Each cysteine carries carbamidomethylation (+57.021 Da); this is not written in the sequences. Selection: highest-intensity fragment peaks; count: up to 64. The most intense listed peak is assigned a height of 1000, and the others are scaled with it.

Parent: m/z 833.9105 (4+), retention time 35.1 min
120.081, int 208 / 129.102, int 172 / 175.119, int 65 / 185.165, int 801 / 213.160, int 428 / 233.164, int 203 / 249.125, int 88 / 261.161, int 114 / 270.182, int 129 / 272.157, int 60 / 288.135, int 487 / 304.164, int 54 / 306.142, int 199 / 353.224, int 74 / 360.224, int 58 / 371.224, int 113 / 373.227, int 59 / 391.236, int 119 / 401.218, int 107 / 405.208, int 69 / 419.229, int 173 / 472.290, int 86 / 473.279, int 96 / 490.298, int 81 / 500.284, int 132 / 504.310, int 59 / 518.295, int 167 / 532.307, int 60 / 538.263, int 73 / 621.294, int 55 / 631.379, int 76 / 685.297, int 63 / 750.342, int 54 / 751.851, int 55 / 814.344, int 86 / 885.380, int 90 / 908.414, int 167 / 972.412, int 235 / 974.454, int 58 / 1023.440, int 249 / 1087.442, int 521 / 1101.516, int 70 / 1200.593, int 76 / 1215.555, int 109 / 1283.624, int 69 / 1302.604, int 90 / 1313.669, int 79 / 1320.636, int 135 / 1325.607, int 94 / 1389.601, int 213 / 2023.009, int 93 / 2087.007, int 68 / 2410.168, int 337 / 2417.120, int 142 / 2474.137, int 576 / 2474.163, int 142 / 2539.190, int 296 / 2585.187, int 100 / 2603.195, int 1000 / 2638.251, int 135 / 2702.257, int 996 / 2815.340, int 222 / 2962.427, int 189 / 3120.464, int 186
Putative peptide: VLGTFIVEGGGTDVRDTLLSSKDSAEM[Oxidation]YAER
Conf.: secure
Modifications: oxidation on M27
Elemental formula: C142H230N38O52S
Theoretical neutral mass: 3331.6242 Da
Mass error: -3.4 ppm
Share of listed intensity explained: 76%
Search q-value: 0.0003
Organism: Cucumis melo
Measured neutral mass: 3331.613 Da
Order taken from the database: V1-L2, G10-T12, V14-L18, Y28-A29
Fragment annotation:
mz,ion
175.119,y1
304.164,y2
538.263,y4
685.297,y5
814.344,y6
885.380,y7
972.412,y8
1087.442,y9
1215.555,y10
1389.601,y12
751.851,y13(2+)
2087.007,y18
1101.516,y19(2+)
2417.120,y22
2474.137,y23
2603.195,y24
2702.257,y25
2815.340,y26
2962.427,y27
3120.464,y29
213.160,b2
270.182,b3
371.224,b4
518.295,b5
631.379,b6
750.342,y6-CH4SO
908.414,y8-CH4SO
1023.440,y9-CH4SO
2023.009,y18-CH4SO
2539.190,y24-CH4SO
2585.187,y24-H2O
2638.251,y25-CH4SO
353.224,b4-H2O
500.284,b5-H2O
185.165,a2
233.164,int FI-CO
249.125,int TF
261.161,int FI
419.229,int LGTF
120.081,immonium F

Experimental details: Sample from Cucumis melo var. momordica. Recorded for this sample: material: phloem sap extracellular vesicles. The protease here was trypsin. Tandem mass spectra were obtained on TripleTOF 5600.